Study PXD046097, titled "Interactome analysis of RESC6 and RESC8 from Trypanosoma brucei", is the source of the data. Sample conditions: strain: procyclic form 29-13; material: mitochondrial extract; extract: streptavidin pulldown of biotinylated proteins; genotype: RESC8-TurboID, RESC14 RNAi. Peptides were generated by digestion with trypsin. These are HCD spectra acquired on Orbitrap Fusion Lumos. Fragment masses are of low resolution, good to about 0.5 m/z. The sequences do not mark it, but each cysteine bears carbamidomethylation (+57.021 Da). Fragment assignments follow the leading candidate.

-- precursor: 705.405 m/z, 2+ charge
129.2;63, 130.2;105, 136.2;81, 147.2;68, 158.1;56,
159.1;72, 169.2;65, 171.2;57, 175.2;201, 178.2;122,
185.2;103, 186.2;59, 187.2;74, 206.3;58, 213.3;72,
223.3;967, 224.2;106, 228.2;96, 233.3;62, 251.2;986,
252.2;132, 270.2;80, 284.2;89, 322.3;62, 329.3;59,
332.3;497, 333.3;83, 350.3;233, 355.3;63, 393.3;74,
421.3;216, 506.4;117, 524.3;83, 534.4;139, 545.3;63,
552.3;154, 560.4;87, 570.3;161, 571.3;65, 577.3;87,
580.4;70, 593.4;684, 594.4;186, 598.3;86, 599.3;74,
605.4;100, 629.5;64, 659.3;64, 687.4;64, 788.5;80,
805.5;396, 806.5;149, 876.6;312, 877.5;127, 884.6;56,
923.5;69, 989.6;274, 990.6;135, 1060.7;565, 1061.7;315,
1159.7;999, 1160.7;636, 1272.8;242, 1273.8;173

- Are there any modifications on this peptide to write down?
  No, nothing to report.

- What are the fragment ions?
  175.2 y1 +R
593.4 y5
805.5 y7 +PD
876.6 y8 +A
989.6 y9 +L
1060.7 y10 +A
1159.7 y11 +V
580.4 y11(2+)
1272.8 y12 +L
251.2 b2 +HL
350.3 b3 +V
421.3 b4 +A
534.4 b5 +L
605.4 b6 +A
158.1 y1-17
788.5 y7-17
233.3 b2-18
332.3 b3-18
223.3 a2
322.3 a3
393.3 a4
506.4 a5
594.4 y5 M+1
806.5 y7 M+1
877.5 y8 M+1
990.6 y9 M+1
1061.7 y10 M+1
1160.7 y11 M+1
1273.8 y12 M+1

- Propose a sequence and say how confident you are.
  HLVALAPDGIFTR
Confidence: 99%

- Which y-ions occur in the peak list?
  y1, y5, y7, y8, y9, y10, y11 and y12.